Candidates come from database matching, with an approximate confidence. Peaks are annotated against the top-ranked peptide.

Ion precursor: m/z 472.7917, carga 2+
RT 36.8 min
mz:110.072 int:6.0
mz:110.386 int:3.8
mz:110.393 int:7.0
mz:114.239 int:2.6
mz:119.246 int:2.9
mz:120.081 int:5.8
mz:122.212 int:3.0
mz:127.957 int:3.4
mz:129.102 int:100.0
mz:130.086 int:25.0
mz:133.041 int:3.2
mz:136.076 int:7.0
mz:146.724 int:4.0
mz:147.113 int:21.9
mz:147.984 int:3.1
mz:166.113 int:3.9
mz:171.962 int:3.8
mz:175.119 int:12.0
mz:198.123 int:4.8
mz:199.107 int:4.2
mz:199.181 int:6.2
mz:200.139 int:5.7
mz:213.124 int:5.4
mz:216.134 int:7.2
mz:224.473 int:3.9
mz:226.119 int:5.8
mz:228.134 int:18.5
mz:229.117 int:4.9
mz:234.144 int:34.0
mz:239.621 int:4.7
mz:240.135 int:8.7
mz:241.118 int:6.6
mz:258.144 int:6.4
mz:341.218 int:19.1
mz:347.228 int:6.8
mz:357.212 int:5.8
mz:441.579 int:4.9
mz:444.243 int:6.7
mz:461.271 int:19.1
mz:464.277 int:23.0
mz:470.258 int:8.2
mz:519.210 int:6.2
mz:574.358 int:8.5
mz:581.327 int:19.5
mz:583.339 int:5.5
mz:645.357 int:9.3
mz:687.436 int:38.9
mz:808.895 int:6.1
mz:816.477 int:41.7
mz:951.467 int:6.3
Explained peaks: 129.102 y1-H2O | 130.086 y1-NH3 | 147.113 y1 | 200.139 int IN-CO | 216.134 y2-H2O | 228.134 int IN | 234.144 y2 | 240.135 b2-H2O | 241.118 b2-NH3 | 258.144 b2 | 341.218 int LIN | 347.228 y3 | 444.243 y4-NH3 | 461.271 y4 | 464.277 parent-NH3²⁺ | 470.258 int ELIN | 574.358 y5 | 581.327 b5-NH3 | 687.436 y6 | 816.477 y7
First choice: KELINISK (0.99)
Modifications: none | Formula: C42H77N11O13 | Precursor error: -1.5 ppm | From protein: DNA-directed RNA polymerase II subunit RPB1 (POLR2A, P24928) | Organism: Homo sapiens | Precursor neutral mass: 943.569 Da

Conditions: Taxon: Homo sapiens. The data were collected using HCD fragmentation.